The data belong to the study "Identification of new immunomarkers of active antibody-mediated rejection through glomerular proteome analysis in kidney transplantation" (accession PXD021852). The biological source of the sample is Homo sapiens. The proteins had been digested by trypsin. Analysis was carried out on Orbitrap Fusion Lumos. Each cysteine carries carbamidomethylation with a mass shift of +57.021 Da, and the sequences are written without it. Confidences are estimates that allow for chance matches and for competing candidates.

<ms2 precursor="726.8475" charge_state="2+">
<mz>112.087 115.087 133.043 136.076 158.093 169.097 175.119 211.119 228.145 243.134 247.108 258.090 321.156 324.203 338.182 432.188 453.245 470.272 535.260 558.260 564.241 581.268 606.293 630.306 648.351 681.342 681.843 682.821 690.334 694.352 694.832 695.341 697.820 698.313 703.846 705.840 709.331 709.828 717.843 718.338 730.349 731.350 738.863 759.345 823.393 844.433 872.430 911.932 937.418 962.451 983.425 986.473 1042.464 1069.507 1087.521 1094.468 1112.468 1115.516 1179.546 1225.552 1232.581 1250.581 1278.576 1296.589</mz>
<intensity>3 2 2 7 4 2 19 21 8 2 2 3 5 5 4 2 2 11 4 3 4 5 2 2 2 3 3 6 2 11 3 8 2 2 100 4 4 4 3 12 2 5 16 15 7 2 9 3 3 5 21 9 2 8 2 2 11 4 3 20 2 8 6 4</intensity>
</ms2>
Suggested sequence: ARLECEINT[Formyl]YR, probability 90%
PTMs: formylation on T9
Elemental formula: C60H97N19O21S
Monoisotopic mass: 1451.6827 Da
Mass error: -1.6 ppm
Backbone bonds with an ion: 9 of 10
Stretches of unproven order: A1-R2
Marked peaks: 112.087 -> imm. R-NH3; 133.043 -> imm. C(cam); 136.076 -> imm. Y; 158.093 -> y1-NH3; 175.119 -> y1; 211.119 -> b2-NH3; 228.145 -> b2; 243.134 -> int LE; 321.156 -> y2-NH3; 324.203 -> b3-NH3; 338.182 -> y2; 453.245 -> b4-NH3; 470.272 -> b4; 558.260 -> b9 2+; 564.241 -> y4-NH3; 581.268 -> y4; 630.306 -> b5; 682.821 -> y10-NH3 2+; 694.352 -> y5; 717.843 -> precursor-H2O 2+; 718.338 -> precursor-NH3 2+; 731.350 -> a6; 759.345 -> b6; 823.393 -> y6; 844.433 -> a7; 872.430 -> b7; 983.425 -> y7; 986.473 -> b8; 1087.521 -> a9; 1112.468 -> y8; 1115.516 -> b9; 1225.552 -> y9; 1250.581 -> a10; 1278.576 -> b10